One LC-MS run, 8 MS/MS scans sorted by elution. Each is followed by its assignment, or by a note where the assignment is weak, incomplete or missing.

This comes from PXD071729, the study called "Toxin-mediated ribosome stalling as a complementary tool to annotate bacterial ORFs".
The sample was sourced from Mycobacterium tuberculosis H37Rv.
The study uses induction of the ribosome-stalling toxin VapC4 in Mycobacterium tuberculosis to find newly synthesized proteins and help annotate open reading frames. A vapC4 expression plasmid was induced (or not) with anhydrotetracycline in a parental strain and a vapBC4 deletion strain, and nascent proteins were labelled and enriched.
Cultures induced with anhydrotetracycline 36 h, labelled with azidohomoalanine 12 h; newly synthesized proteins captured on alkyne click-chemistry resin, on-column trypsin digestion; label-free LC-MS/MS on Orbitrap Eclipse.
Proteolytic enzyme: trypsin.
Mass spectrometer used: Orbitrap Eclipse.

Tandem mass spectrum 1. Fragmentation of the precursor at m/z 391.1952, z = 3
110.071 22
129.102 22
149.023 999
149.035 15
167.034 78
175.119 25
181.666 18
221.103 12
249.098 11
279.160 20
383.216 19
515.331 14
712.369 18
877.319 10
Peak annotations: no assignments
ID: unknown

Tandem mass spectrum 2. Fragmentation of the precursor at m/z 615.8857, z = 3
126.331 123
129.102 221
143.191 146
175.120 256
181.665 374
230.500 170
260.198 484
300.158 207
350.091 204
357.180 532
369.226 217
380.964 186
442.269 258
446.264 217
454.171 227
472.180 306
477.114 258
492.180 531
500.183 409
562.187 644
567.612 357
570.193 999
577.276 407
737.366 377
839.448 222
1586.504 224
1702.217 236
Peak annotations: no assignments
ID: not identified

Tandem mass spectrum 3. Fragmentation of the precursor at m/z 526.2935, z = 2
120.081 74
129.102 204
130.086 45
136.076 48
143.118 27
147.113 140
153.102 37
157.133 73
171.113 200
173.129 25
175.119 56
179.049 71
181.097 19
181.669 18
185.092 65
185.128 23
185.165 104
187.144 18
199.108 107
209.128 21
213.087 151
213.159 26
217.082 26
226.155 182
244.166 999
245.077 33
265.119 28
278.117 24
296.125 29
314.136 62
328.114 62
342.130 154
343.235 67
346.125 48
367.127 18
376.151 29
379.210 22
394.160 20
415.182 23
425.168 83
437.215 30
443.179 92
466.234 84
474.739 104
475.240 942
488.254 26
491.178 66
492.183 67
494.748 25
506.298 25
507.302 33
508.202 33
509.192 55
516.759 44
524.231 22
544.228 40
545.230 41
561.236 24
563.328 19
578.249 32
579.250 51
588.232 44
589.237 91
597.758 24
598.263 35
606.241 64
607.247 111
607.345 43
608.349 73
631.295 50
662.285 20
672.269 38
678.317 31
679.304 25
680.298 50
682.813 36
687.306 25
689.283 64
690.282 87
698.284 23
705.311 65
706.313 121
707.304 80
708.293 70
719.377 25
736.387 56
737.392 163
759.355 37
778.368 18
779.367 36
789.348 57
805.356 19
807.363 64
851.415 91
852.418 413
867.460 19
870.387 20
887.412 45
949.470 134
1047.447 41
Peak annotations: no assignments
ID: unassigned
Several fragments fit a peptide of similar m/z: LVGLFC[Carbamidomethyl]QQGHFDR/3 at m/z 526.26, with y1 175.119, b2 213.159, y3 437.215, y5 631.295, y6 759.355, y7 887.412, y8 1047.447

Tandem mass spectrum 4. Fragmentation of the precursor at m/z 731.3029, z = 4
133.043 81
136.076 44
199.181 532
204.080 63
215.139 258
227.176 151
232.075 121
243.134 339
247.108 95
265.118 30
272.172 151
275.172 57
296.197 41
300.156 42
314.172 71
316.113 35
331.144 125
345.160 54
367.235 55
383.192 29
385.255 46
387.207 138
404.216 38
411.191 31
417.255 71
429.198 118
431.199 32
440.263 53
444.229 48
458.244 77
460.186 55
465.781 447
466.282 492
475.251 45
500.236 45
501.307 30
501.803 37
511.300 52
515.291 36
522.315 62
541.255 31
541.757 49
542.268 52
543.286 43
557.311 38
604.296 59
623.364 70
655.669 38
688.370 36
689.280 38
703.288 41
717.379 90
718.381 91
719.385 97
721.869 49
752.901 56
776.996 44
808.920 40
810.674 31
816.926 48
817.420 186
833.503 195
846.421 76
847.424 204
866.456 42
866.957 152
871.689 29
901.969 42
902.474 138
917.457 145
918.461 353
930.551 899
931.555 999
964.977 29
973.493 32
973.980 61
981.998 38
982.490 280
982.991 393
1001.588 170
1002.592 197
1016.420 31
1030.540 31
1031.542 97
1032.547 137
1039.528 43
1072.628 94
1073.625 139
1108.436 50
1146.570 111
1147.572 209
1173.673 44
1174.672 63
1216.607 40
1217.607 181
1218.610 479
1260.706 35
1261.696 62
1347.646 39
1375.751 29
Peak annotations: no assignments
ID: no reliable match
Several fragments fit a peptide of similar m/z: IIC[Carbamidomethyl]AVEENSTAAPPLTHIPR/3 at m/z 730.39, with b2 227.176, y2 272.172, y3 385.255, b3 387.207, b4 458.244, y4 522.315, b5 557.311, y5 623.364, y7 833.503, y8 930.551, y9 1001.588, y10 1072.628, y11 1173.673, y12 1260.706

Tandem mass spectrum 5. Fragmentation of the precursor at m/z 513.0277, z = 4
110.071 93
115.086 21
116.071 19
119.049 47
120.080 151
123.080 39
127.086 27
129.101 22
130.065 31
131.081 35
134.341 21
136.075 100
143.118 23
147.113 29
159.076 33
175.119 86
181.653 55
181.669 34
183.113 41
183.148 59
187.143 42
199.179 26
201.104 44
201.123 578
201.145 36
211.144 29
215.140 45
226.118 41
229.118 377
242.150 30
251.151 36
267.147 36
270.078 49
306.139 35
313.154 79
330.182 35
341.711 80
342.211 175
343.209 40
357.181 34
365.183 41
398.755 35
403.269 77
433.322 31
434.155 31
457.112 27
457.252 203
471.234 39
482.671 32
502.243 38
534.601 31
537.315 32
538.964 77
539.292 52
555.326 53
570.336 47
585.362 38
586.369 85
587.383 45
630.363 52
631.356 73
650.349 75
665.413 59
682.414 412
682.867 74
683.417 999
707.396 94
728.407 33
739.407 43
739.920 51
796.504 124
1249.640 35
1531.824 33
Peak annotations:
mz,ion
175.119,y1 +R
457.252,y4 +PAN
570.336,y5 +L
707.396,y6 +H
682.867,y12^2+
739.407,y13^2+ +L
538.964,y14^3+ +H
159.076,b2 +TG
131.081,a2
110.071,immonium H
136.075,immonium Y
ID: TGYIHLSTLEQVHLPANR
Posterior probability: 0.90

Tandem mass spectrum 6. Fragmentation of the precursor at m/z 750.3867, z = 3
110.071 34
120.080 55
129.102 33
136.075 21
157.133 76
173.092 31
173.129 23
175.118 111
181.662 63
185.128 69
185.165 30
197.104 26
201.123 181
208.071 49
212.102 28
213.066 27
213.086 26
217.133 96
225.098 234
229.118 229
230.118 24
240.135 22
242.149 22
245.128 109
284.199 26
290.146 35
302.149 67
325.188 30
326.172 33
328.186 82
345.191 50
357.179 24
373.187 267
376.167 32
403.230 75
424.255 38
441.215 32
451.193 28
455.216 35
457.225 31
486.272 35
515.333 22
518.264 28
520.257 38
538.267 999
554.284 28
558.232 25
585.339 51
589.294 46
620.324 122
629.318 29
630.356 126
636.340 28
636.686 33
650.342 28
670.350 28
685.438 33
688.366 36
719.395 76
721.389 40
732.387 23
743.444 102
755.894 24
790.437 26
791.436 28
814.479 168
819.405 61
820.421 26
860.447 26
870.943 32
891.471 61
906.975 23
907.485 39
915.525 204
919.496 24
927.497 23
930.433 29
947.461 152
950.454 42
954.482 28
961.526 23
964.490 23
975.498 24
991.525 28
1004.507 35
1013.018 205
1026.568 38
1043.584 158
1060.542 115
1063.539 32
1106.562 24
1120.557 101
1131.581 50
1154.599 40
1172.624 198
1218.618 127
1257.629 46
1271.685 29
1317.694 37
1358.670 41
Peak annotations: no assignments
ID: no confident match
Several fragments fit a peptide of similar m/z: DLVEQTAINLLDR/2 at m/z 750.41, with y1 175.118, b2 229.118, y2 290.146, b3 328.186, y3 403.230, y5 630.356, y6 743.444, y7 814.479, y8 915.525, y9 1043.584, y10 1172.624

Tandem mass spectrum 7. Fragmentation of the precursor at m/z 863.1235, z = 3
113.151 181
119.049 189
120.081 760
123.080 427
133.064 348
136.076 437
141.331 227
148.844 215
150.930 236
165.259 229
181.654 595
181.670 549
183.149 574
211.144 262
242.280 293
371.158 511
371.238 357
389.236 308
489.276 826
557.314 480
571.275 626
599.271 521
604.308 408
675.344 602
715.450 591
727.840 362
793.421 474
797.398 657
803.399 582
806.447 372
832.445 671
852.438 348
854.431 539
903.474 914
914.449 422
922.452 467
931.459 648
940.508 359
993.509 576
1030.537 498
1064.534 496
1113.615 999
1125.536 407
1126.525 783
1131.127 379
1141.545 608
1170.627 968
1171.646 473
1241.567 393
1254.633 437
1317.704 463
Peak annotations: no assignments
ID: unassigned

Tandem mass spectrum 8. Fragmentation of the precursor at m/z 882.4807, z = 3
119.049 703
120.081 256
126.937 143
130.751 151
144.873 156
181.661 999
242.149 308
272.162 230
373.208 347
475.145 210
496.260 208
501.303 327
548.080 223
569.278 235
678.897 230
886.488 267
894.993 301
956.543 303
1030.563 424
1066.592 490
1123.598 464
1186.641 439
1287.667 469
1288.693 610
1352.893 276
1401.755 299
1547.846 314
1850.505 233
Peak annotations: no assignments
ID: no confident match